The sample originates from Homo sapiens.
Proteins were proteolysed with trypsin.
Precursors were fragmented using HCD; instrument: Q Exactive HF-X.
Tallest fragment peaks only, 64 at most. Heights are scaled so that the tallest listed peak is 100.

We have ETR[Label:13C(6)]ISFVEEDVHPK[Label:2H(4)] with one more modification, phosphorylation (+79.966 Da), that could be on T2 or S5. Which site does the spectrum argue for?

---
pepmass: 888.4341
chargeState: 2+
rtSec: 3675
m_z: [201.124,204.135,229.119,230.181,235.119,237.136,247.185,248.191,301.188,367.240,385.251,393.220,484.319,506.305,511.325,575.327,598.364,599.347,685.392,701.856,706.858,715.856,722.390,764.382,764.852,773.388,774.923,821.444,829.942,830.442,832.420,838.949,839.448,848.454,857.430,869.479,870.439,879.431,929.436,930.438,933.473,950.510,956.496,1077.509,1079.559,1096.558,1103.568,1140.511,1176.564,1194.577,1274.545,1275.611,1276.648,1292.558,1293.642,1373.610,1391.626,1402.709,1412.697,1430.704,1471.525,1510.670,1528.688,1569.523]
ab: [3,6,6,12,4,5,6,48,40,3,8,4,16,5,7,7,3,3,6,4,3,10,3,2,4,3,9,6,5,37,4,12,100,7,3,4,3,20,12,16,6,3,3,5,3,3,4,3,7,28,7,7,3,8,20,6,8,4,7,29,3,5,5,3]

The site is S5, and the peptide is written ETR[Label:13C(6)]IS[Phospho]FVEEDVHPK[Label:2H(4)]. It is S5, and not T2, that fits b3 at 393.220, b4 at 506.305 and y12^2 at 773.388.

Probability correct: 0.99
Peak identities: internal VE-CO 201.12, internal VE 229.12, y2-H2O 230.18, internal HP 235.12, internal VH 237.14, y2 248.19, y3-H2O 367.24, y3 385.25, b3 393.22, y4 484.32, b4 506.31, b5-H3PO4 575.33, y5 599.35, b12-H3PO4^2 715.86, b6-H3PO4 722.39, b13-H3PO4^2 764.38, b12^2 764.85, y12^2 773.39, y13-H3PO4^2 774.92, prec-H3PO4^2 839.45, y7 857.43, prec-H2O^2 879.43, b8-H3PO4 950.51, y8 956.50, b9-H3PO4 1079.56, y9 1103.57, b10-H3PO4 1194.58, b10-H2O 1274.55, b10 1292.56, b11-H3PO4 1293.64, b11-H2O 1373.61, b11 1391.63, b12-H3PO4 1430.70, b12-H2O 1510.67, b12 1528.69